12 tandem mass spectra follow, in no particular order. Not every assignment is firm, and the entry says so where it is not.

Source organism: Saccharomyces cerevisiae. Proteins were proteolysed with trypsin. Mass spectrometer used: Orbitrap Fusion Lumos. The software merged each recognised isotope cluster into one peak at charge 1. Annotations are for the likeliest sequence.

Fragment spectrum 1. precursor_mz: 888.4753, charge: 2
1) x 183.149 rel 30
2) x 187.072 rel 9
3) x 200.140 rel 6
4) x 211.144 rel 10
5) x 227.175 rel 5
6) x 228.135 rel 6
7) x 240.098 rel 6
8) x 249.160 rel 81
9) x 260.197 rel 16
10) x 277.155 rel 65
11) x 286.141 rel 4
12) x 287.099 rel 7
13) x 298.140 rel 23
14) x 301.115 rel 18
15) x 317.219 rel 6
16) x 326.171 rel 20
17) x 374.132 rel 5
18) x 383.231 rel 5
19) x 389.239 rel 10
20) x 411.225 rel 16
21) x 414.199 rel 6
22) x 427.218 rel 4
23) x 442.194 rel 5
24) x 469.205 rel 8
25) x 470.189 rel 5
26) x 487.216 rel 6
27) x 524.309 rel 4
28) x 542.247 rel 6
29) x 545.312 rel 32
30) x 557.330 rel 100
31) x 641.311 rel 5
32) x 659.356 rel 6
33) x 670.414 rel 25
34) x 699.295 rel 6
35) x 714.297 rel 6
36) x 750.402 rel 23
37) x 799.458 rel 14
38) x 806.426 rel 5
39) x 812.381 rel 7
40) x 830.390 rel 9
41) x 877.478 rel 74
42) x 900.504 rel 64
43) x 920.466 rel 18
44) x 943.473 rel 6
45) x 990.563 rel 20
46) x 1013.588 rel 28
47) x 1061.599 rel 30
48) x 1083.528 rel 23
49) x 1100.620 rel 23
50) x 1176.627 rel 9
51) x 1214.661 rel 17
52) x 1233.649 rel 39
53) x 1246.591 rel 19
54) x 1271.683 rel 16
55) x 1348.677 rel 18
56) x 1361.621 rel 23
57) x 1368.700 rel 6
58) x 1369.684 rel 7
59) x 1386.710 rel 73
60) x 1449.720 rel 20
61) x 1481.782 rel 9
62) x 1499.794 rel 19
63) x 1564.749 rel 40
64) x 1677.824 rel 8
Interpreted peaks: 183.149: int(LP-CO), 211.144: int(LP), 249.160: a2, 260.197: y2, 277.155: b2, 286.141: int(LN[Deamidated]G), 287.099: int(N[Deamidated]GN), 298.140: int(PAE), 374.132: int(N[Deamidated]GNS), 389.239: y3, 411.225: int(ELPA), 557.330: y5, 670.414: y6, 750.402: y14++, 799.458: y7, 900.504: y8, 1013.588: y9, 1100.620: y10, 1214.661: y11, 1271.683: y12, 1368.700: y13-H2O, 1386.710: y13, 1481.782: y14-H2O, 1499.794: y14
Sequence: LYLN[Deamidated]GNSLTELPAEIK - 99%
Calculated mass: 1774.9353 Da
Error: +0.4 ppm
Species: Saccharomyces cerevisiae
Neutral mass: 1774.936 Da

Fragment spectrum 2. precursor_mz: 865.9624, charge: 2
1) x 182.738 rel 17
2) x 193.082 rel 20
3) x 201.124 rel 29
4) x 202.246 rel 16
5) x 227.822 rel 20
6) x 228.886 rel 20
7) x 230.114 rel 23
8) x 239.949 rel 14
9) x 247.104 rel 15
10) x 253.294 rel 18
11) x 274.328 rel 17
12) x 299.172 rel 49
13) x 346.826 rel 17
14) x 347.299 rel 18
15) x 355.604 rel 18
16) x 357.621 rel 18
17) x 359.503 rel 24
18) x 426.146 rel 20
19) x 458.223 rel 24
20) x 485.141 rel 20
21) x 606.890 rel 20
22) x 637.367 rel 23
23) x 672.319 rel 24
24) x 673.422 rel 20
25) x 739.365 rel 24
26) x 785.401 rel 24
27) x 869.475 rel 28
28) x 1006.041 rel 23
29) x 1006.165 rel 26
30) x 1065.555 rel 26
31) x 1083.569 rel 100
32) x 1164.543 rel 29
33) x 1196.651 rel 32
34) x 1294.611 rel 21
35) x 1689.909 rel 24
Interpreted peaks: 193.082: y2, 230.114: int(TGA), 299.172: b3, 458.223: int(ITNE), 739.365: b7-NH3, 869.475: b8, 1065.555: b10-H2O, 1083.569: b10, 1196.651: b11
Sequence: QAVITNELVDIITGASS - 90%
Calculated mass: 1729.9098 Da
Error: +0.3 ppm
Species: Saccharomyces cerevisiae
Neutral mass: 1729.910 Da

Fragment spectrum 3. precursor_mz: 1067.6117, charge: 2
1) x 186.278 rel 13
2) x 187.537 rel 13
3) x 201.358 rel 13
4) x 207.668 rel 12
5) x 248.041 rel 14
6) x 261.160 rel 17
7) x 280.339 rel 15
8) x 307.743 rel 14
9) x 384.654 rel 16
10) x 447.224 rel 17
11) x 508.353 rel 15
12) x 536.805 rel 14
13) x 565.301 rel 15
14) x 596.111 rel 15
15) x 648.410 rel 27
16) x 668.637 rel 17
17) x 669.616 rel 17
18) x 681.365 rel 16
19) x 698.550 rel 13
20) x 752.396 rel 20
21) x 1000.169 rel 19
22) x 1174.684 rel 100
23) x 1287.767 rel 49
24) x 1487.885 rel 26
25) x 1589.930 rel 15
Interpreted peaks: 261.160: b2, 447.224: b4, 752.396: y8, 1174.684: y12, 1287.767: y13, 1487.885: y15
Sequence: LFADVTTVLPLIVAATFASGK - 90%
Calculated mass: 2133.2085 Da
Error: +0.1 ppm
Species: Saccharomyces cerevisiae
Neutral mass: 2133.209 Da

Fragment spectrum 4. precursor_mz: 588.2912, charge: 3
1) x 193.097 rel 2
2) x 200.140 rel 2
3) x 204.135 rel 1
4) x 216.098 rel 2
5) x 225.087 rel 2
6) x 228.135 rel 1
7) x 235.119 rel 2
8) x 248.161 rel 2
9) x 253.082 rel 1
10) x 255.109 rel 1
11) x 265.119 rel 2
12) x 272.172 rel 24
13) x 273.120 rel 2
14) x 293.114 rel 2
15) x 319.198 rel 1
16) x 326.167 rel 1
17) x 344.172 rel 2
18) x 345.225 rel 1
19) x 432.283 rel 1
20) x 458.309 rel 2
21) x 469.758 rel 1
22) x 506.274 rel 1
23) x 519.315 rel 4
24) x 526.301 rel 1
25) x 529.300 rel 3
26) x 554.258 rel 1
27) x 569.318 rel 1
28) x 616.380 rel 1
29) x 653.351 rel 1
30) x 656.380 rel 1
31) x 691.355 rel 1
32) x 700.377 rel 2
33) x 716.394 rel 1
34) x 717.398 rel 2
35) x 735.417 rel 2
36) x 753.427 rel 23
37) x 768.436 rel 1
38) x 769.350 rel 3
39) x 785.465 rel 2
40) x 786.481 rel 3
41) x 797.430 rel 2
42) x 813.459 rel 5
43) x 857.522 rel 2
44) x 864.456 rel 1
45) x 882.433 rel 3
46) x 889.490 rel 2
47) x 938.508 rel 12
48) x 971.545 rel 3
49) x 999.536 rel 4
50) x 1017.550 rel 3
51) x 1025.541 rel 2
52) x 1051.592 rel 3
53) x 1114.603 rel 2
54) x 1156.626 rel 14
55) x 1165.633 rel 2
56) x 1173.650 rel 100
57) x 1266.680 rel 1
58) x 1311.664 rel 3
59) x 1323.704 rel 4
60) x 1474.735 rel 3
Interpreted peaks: 569.318: y4, 797.430: y6, 1025.541: y8
Sequence: SSLYSAQ[Deamidated]DLLDKHER - 50%; else SSLYSAQDLLDKHER as its M+1 isotope - 10%
The 1 Da shift has two readings: isotope or deamidation.
Neutral mass: 1761.852 Da

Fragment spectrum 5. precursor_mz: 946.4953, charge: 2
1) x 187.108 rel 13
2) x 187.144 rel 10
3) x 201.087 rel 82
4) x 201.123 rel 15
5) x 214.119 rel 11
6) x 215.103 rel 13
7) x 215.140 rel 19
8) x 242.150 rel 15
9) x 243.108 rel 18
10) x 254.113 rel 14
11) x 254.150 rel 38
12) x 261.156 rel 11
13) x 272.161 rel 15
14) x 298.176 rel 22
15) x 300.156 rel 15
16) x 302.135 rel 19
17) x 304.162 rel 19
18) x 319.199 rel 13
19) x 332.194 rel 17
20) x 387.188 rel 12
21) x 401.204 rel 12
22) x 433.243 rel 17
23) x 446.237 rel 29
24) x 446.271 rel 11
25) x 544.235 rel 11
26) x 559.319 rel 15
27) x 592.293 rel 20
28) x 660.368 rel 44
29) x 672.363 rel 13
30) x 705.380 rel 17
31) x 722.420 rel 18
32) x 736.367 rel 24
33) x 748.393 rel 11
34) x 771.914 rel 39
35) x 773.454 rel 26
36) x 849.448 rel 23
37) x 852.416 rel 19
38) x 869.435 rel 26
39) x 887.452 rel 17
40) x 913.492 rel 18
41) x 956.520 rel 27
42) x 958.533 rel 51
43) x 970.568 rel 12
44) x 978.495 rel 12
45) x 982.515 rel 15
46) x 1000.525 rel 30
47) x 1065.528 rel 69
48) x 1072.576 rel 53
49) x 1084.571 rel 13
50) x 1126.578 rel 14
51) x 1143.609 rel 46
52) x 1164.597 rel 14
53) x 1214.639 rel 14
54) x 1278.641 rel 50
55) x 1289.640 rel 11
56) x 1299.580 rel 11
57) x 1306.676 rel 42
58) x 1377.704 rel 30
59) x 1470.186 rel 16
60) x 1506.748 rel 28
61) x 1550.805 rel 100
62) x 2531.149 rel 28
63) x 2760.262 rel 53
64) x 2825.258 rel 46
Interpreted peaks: 187.108: y2-NH3, 254.150: b3-H2O, 261.156: y3, 272.161: b3, 300.156: int(ELG), 332.194: y4, 387.188: int(SELG), 433.243: y5, 736.367: y8, 849.448: y9, 978.495: y10, 1065.528: y11, 1164.597: y12, 1214.639: y13-CH4SO, 1278.641: y13, 1377.704: y14, 1506.748: y15
Sequence: GTIIEVNVSELGM[Oxidation]VTAGGK as its M+1 isotope - 99%
Calculated mass: 1889.9768 Da
Species: Saccharomyces cerevisiae
Neutral mass: 1890.976 Da (M+1 peak)

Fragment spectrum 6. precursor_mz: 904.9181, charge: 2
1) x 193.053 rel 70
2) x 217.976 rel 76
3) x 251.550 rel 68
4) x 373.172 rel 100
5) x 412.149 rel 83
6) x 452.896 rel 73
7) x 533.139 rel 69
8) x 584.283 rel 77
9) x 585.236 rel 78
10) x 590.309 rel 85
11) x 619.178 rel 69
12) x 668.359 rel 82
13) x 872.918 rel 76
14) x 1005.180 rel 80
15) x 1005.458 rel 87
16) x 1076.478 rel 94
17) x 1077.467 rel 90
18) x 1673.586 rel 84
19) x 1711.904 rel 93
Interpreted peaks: 373.172: b3, 584.283: y5, 668.359: b6-CH4SO, 1076.478: y9
Sequence: DKEIVM[Oxidation]PEEHHGNEK as its M+1 isotope - 55%
Neutral mass: 1807.822 Da (M+1 peak)

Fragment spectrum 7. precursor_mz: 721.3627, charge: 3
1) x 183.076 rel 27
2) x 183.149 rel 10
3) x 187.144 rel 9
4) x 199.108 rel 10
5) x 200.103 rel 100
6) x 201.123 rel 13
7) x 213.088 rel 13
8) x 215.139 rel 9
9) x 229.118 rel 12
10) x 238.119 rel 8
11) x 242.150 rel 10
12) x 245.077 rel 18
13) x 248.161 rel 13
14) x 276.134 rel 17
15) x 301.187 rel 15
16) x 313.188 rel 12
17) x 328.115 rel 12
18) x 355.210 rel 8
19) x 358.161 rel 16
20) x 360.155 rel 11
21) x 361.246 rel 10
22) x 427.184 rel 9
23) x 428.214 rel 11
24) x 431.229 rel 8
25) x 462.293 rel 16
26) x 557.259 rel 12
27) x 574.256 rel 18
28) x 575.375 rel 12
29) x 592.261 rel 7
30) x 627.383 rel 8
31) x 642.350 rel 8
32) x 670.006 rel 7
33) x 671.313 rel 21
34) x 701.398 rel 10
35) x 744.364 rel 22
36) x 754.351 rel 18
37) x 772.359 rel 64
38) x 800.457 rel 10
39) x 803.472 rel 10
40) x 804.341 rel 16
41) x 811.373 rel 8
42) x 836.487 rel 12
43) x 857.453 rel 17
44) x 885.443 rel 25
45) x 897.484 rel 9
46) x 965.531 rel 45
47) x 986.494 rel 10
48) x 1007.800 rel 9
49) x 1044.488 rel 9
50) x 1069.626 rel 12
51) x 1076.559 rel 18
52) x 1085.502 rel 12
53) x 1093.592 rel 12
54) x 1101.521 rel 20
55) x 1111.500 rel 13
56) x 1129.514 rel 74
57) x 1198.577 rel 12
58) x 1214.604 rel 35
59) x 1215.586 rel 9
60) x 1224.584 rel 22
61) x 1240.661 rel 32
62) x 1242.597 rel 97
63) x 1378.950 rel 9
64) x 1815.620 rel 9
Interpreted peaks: 213.088: b2-H2O, 248.161: y2, 360.155: b3-H2O, 361.246: y3, 462.293: y4, 574.256: b5-H2O, 575.375: y5, 592.261: b5, 804.341: b7-H2O, 836.487: y7, 965.531: y8, 1076.559: y9-NH3, 1093.592: y9, 1240.661: y10
Sequence: ETFVDETVFQENFLTLTK as its M+1 isotope - 99%
Calculated mass: 2160.0627 Da
Species: Saccharomyces cerevisiae
Neutral mass: 2161.066 Da (M+1 peak)

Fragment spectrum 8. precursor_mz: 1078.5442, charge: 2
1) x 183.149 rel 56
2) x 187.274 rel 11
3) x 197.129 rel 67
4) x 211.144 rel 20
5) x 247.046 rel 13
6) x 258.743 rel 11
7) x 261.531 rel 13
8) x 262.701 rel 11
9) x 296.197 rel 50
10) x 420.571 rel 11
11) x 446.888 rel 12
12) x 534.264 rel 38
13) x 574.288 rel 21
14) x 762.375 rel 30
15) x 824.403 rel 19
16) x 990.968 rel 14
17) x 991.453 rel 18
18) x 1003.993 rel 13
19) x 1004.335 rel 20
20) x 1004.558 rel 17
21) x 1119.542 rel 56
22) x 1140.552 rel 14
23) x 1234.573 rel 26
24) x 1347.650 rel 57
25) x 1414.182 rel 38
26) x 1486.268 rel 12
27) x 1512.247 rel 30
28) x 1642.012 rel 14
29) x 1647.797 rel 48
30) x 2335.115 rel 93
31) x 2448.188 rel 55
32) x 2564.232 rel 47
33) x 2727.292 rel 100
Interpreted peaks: 183.149: a2, 211.144: b2, 534.264: y4, 762.375: y6
Sequence: PLPDWLGNIQPYDLNSWK - 50%
Neutral mass: 2155.074 Da

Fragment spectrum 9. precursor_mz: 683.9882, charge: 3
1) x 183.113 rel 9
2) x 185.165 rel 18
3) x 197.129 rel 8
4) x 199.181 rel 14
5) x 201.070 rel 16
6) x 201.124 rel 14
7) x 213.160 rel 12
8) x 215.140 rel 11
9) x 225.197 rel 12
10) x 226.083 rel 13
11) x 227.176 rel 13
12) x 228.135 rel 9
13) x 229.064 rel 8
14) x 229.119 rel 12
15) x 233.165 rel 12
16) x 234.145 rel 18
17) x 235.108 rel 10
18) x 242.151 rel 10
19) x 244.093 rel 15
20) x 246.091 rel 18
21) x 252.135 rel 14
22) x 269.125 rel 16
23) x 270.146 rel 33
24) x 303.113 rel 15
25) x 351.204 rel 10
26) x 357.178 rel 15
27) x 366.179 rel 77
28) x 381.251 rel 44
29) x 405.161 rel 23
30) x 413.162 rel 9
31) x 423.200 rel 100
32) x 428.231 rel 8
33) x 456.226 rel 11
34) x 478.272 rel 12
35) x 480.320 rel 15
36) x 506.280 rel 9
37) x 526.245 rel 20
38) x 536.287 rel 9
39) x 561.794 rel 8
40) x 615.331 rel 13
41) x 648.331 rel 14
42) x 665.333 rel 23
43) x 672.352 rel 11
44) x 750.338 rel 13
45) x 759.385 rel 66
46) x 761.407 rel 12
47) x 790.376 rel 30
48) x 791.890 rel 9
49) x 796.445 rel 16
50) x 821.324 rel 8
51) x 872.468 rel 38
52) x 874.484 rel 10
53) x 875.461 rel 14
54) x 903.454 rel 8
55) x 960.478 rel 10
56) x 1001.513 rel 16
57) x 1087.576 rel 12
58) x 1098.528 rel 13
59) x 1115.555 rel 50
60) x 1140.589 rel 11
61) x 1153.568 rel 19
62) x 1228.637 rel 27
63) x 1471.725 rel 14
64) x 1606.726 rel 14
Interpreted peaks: 229.064: b2-NH3, 234.145: y2, 246.091: b2, 303.113: b3, 357.178: int(NEL), 413.162: int(SGHM), 478.272: y4, 615.331: y5, 672.352: y6, 759.385: y7, 791.890: y14-NH3++, 821.324: b7, 872.468: y8, 1001.513: y9, 1098.528: y10-NH3, 1115.555: y10, 1228.637: y11, 1471.725: y13
Sequence: MNGFQNELNELSGHMISK as its M+1 isotope - 99%
Calculated mass: 2047.9455 Da
Species: Saccharomyces cerevisiae
Neutral mass: 2048.943 Da (M+1 peak)

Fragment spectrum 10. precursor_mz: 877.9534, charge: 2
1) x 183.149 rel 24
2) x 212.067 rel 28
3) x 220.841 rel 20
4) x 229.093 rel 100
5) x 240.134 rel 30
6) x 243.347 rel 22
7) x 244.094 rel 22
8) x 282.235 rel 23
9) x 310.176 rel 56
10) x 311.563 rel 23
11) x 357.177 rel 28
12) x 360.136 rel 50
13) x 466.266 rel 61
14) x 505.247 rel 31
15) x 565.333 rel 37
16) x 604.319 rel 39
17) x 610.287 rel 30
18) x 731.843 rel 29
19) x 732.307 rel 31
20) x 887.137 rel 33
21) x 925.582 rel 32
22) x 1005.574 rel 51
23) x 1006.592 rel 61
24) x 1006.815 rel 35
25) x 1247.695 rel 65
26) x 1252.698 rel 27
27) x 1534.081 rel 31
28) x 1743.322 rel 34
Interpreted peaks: 212.067: b2-NH3, 229.093: b2, 310.176: y2, 360.136: b3, 466.266: y4, 565.333: y5, 732.307: b6-NH3, 1005.574: y9, 1247.695: y11
Sequence: NNMFELAQQLVGVYK as its M+1 isotope - 99%
Calculated mass: 1752.8869 Da
Species: Saccharomyces cerevisiae
Neutral mass: 1753.892 Da (M+1 peak)

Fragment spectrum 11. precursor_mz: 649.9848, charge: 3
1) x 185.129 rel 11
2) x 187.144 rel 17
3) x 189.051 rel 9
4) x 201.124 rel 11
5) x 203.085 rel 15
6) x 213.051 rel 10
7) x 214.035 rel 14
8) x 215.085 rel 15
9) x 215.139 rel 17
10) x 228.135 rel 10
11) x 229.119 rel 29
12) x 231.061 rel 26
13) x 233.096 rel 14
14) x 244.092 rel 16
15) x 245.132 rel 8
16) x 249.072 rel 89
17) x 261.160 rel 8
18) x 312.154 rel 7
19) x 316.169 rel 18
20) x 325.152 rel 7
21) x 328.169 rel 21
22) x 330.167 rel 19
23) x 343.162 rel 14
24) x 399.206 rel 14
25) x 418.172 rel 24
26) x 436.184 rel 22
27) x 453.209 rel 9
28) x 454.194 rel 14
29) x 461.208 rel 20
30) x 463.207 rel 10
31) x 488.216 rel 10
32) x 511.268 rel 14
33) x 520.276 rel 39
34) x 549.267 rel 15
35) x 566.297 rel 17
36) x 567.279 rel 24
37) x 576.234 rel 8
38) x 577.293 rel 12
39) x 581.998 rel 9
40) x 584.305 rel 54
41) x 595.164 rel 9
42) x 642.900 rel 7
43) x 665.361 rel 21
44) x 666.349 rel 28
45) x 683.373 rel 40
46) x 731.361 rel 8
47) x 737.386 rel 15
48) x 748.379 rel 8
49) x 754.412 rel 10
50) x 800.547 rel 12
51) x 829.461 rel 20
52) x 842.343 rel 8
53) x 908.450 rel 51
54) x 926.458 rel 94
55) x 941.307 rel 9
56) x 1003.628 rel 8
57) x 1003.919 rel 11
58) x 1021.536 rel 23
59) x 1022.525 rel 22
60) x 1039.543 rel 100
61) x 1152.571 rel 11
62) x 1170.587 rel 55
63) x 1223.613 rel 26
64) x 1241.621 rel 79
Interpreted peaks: 185.129: int(AI), 187.144: int(TI-CO), 201.124: int(DI-CO), 203.085: int(MA), 215.085: int(MT-H2O), 215.139: int(TI), 228.135: int(VAG), 229.119: int(DI), 231.061: y2-H2O, 233.096: int(MT), 244.092: int(AGD), 245.132: int(IM), 249.072: y2, 312.154: int(TLD-H2O), 316.169: int(IMA), 330.167: int(TLD), 343.162: int(PGST), 453.209: b5-H2O, 454.194: b5-NH3, 461.208: int(MTLD), 463.207: y4, 566.297: b6-H2O, 567.279: b6-NH3, 576.234: y5-H2O, 584.305: b6, 665.361: b7-H2O, 666.349: b7-NH3, 683.373: b7, 737.386: b8-NH3, 754.412: b8, 908.450: b10-H2O, 926.458: b10, 1021.536: b11-H2O, 1022.525: b11-NH3, 1039.543: b11, 1152.571: b12-H2O, 1170.587: b12, 1223.613: b13-H2O, 1241.621: b13
Sequence: QPGSTIVAGDIMAIMTLDD - 99%
Calculated mass: 1946.9329 Da
Error: -0.2 ppm
Species: Saccharomyces cerevisiae
Neutral mass: 1946.933 Da

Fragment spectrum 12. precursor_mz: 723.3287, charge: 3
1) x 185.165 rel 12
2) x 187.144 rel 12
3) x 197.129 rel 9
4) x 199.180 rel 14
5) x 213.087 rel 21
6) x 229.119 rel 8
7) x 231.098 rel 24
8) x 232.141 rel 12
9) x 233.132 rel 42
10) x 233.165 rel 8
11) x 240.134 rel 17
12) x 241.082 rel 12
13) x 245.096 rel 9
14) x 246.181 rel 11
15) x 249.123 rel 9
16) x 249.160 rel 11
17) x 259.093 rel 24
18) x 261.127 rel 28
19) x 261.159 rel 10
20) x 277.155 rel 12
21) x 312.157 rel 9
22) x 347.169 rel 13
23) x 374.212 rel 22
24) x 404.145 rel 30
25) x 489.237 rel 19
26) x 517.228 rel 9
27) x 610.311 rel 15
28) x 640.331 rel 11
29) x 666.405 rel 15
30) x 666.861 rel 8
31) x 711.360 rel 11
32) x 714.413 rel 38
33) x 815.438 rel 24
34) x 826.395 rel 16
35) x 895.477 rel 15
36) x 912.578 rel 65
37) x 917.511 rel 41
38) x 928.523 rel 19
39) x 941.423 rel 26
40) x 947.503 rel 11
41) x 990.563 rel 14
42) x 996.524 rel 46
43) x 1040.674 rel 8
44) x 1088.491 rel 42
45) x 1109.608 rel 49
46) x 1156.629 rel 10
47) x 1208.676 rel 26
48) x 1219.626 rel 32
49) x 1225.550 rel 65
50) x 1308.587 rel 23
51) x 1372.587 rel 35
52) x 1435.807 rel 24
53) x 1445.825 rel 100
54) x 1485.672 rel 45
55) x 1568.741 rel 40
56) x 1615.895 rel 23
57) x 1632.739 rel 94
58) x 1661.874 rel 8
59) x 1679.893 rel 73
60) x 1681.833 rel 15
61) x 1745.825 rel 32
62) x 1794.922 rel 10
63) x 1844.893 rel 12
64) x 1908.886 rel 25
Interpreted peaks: 231.098: a2, 241.082: b2-H2O, 246.181: y2, 259.093: b2, 277.155: y5++, 312.157: y6-NH3++, 404.145: b3-H2O, 517.228: b4-H2O, 640.331: y6, 826.395: y8, 941.423: y9, 1088.491: y10, 1225.550: y11, 1308.587: y12-CH4SO, 1372.587: y12, 1485.672: y13, 1568.741: y14-CH4SO, 1632.739: y14, 1681.833: y15-CH4SO, 1745.825: y15, 1844.893: y16-CH4SO, 1908.886: y16
Sequence: EEYLFLM[Oxidation]HFDDASSGYVK as its M+1 isotope - 99%
Calculated mass: 2165.9616 Da
Species: Saccharomyces cerevisiae
Neutral mass: 2166.964 Da (M+1 peak)